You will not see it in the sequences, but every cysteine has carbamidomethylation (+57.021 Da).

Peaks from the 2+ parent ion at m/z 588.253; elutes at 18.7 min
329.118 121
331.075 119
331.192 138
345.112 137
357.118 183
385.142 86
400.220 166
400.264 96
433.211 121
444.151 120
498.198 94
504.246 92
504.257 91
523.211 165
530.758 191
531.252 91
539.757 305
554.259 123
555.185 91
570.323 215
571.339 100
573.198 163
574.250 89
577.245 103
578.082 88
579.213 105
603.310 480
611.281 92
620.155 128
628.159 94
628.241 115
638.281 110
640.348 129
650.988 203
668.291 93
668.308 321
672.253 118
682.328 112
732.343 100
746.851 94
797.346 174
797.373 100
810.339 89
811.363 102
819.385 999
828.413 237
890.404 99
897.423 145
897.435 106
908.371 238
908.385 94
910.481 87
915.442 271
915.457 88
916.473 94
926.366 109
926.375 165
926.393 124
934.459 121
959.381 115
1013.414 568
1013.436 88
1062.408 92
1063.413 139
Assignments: b2 357.118, y3 433.211, b3 444.151, y4 504.246, b4-H2O 555.185, b4 573.198, y5 603.310, b5 672.253, y6 732.343, y7 819.385, y8 1062.408
Proposed sequence: LY[+79.9663]SEVAEER 0.99
Explained intensity: 26%; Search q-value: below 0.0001; Source protein: Centrosomal protein of 131 kDa (CEP131, Q9UPN4); Species: Homo sapiens; Measured neutral mass: 1174.491 Da; Stretches of unproven order: E7-R9

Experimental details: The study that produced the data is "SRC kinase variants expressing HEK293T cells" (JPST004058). Taxonomy: Homo sapiens. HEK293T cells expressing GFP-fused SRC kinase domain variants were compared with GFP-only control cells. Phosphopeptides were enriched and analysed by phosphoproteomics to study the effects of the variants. Conditions of this sample: strain: HEK293T; material: cell lysate; extract: TiO2 phosphopeptide enrichment. Peptides were generated by digestion with trypsin.